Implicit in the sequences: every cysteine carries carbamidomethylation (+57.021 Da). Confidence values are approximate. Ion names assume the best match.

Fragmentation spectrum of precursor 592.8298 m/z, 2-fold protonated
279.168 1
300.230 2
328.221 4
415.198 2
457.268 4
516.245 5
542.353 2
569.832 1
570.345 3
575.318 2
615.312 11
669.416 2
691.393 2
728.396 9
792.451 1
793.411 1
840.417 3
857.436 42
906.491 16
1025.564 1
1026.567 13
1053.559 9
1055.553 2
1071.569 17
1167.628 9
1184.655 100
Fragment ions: 1184.655 = prec, 857.436 = y6, 1071.569 = y7, 1053.559 = y7-H2O, 728.396 = y5, 457.268 = b3, 328.221 = b2, 840.417 = y6-NH3, 300.230 = a2
Top candidate: LK[hydroxyisobutyryl]EKFFMR, probability 0.40; alternatively none of these, probability 0.60
Observed mass: 1183.645 Da

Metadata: The sample under study is from Mus musculus. Sample conditions: material: kidney. Proteolysis: trypsin. The spectra were recorded on timsTOF Pro. Charge deconvolution was applied to those fragments whose charge was readable.